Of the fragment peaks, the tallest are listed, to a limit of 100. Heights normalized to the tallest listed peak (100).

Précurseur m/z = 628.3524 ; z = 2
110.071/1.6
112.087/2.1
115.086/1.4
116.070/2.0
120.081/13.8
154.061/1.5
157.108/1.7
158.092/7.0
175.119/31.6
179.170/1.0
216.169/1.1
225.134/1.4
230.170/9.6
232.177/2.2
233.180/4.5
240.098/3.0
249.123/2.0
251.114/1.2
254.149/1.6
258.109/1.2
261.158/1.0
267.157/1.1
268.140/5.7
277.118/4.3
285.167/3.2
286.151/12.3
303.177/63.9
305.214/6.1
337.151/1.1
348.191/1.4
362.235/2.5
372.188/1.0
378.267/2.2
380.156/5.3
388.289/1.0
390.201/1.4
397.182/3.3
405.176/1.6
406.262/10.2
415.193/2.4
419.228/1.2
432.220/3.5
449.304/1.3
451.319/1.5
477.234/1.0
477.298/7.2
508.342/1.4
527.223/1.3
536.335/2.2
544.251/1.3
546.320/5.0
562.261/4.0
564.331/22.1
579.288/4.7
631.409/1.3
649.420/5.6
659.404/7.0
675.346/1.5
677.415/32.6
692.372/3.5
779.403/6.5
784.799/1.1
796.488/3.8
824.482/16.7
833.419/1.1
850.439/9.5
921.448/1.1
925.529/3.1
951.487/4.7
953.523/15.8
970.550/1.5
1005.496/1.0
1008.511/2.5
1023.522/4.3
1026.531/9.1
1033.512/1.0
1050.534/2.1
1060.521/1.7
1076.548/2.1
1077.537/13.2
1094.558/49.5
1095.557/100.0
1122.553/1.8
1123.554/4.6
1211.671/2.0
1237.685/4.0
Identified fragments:
Imm-R-NH3	112.087
Imm-F	120.081
y1-H2O	157.108
y1-NH3	158.092
y1	175.119
int. EQ-H2O	240.098
int. FE-CO	249.123
int. EQ	258.109
int. LF	261.158
int. FE	277.118
y2-H2O	285.167
y2-NH3	286.151
y2	303.177
tag ion	305.214
int. SLF	348.191
a1	378.267
y6++	390.201
int. FEQ	405.176
b1	406.262
y3-NH3	415.193
int. ASLF	419.228
y3	432.220
a2	449.304
int. SLFE	477.234
b2	477.298
a3	536.335
b3-H2O	546.320
y4-NH3	562.261
b3	564.331
y4	579.288
a4	649.420
b4-H2O	659.404
y5-NH3	675.346
b4	677.415
y5	692.372
y6	779.403
a5	796.488
b5	824.482
y7-NH3	833.419
y7	850.439
a6	925.529
b6	953.523
Possible sequences: {"[TMTpro]-TASLFEQR": "99%"}
Modified residues: a TMTpro tag on the N-terminus
Calculated mass: 1254.6893 Da
Precursor error: +0.8 ppm
Matched intensity: 56%
Backbone bonds with an ion: 7 of 7
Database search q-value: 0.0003
Source protein: Myoferlin (Myof, Q69ZN7)
Taxon: Mus musculus
Precursor neutral mass: 1254.690 Da
Order not fixed by the main ion series: none

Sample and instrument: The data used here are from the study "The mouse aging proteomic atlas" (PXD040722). In terms of species, the sample is from Mus musculus. Digest: trypsin. Instrument used: Orbitrap Fusion Lumos.